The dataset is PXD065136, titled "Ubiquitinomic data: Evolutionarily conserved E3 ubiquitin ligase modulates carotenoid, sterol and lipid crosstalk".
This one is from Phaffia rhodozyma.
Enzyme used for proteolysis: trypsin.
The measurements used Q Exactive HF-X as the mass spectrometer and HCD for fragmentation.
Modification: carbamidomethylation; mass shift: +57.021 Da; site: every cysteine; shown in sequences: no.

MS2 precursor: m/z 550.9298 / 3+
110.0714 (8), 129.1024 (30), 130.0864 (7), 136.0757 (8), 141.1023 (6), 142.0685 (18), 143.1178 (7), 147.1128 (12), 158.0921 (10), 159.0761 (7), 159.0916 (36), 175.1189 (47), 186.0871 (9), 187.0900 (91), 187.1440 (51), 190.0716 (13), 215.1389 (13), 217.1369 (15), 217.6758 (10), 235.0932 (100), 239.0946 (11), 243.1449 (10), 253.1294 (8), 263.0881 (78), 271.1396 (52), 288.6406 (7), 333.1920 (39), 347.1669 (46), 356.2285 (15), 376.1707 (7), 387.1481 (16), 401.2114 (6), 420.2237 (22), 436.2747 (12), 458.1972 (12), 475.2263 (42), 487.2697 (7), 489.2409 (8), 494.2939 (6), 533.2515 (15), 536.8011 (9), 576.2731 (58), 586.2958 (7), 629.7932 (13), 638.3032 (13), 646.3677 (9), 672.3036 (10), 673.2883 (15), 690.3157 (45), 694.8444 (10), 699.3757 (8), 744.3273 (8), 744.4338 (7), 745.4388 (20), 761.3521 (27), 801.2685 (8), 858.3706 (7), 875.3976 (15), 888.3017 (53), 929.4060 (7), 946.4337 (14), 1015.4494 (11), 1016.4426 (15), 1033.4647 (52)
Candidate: MMIK(gg)SANANTQGDR (99%)
Modifications: a diglycine remnant of ubiquitin on K4 | Mass error: +3.7 ppm | Backbone bonds with an ion: 11 of 13 | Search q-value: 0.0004 | Protein: SNARE protein Syntaxin 1 and related proteins (A0A0F7SM34) | Organism: Phaffia rhodozyma | Residues the ladder does not order: G12-D13
Ion assignments:
158.0921  y1-NH3
159.0761  SA internal
175.1189  y1
186.0871  AN internal
235.0932  a2
263.0881  b2
288.6406  y5++
347.1669  y3
356.2285  IK(gg) internal
376.1707  b3
401.2114  K(gg)SA internal
458.1972  y4-NH3
475.2263  y4
487.2697  MIK(gg) internal
576.2731  y5
629.7932  y11-NH3++
638.3032  y11++
672.3036  y6-H2O
673.2883  y6-NH3
690.3157  y6
694.8444  y12++
744.3273  y7-NH3
761.3521  y7
858.3706  y8-NH3
875.3976  y8
929.4060  y9-NH3
946.4337  y9
1015.4494  y10-H2O
1016.4426  y10-NH3
1033.4647  y10